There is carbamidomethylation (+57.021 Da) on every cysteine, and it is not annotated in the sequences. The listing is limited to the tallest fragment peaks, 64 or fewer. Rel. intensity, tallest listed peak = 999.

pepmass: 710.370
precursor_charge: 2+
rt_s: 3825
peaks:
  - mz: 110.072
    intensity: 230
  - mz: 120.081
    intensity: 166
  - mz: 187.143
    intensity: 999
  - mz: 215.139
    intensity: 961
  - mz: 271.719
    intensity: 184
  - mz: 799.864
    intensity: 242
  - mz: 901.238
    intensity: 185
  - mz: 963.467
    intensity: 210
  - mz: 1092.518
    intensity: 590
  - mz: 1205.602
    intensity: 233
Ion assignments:
| m/z | ion |
|---|---|
| 963.467 | y9+ |
| 1092.518 | y10+ |
| 1205.602 | y11+ |
| 215.139 | b2+ |
| 187.143 | a2+ |
Candidates, best first:
1. TLLEDELTSTAAR (90%)
Mods: none
Molecular formula: C59H102N16O24
Monoisotopic mass: 1418.7253 Da
Backbone bonds with an ion: 3 of 12
Precursor neutral mass: 1418.725 Da

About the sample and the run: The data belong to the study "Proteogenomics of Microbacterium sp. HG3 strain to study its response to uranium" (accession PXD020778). Organism of origin: Microbacterium sp. Experimental condition: strain: HG3. Digestion of the proteins employed trypsin. These spectra were measured on Q Exactive HF.